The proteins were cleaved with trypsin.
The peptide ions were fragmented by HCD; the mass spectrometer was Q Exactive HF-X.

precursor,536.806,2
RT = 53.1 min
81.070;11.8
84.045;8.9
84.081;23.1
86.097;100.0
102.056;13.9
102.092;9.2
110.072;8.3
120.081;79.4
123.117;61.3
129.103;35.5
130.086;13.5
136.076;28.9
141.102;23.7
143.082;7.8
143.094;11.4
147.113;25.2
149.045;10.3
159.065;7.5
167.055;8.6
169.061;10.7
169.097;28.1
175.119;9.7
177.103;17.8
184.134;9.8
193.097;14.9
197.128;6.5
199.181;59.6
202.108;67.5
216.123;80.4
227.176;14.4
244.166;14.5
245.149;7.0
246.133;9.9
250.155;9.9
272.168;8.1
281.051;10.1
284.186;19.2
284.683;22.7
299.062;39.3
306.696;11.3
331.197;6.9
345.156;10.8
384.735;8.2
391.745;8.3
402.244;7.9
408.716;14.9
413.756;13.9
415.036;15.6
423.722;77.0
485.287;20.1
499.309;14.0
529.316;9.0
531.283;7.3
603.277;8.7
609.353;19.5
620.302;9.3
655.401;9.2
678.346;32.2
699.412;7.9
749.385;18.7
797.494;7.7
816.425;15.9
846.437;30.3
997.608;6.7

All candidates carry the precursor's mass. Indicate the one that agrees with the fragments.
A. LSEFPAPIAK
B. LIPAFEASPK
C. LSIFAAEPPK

B, that is, LIPAFEASPK. Matched b and y ions: 1 for A, 9 for B and 2 for C.

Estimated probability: 0.99
Interpreted peaks:
m/z 147.11: y1
m/z 244.17: y2
m/z 331.20: y3
m/z 531.28: y5
m/z 678.35: y6
m/z 749.39: y7
m/z 846.44: y8
m/z 423.72: y8++
m/z 227.18: b2
m/z 129.10: y1-H2O
m/z 130.09: y1-NH3
m/z 199.18: a2
m/z 603.28: int. PAFEAS
m/z 84.05: imm E-H2O
m/z 84.08: imm K-NH3
m/z 86.10: imm L/I
m/z 102.06: imm E
m/z 120.08: imm F